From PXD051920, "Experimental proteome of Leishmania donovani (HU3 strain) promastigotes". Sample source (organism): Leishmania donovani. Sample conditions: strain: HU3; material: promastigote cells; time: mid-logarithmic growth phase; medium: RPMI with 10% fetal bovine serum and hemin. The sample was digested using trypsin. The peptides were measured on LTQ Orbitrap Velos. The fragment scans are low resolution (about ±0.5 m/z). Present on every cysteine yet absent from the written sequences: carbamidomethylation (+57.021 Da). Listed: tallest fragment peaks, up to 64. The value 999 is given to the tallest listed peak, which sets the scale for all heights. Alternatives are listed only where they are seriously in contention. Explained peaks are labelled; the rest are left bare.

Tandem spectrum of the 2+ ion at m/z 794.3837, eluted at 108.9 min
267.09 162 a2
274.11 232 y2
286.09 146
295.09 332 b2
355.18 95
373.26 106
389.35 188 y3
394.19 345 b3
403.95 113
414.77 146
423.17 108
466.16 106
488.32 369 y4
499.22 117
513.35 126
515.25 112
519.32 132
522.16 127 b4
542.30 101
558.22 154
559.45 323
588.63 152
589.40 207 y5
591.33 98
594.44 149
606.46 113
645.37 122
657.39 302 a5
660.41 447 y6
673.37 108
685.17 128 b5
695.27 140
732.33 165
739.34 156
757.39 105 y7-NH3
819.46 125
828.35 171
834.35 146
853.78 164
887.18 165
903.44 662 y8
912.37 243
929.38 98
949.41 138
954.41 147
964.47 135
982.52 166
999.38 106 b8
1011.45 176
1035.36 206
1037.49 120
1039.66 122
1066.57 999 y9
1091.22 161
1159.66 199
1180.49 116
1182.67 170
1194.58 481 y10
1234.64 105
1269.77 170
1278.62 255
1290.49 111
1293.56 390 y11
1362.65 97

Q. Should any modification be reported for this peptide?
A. None to report.

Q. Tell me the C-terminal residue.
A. The residue is arginine (R).

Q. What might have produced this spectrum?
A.
#1 MYVQYENATVDVR: 0.99

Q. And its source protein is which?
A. Uncharacterized protein (LdCL_010009800, A0A3S5H4V4), residues 948 to 960 (not unique: other genes encoding it, 4).

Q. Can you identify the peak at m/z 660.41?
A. m/z 660.41 corresponds to y6, i.e. the last 6 residues (ATVDVR), charge 1+.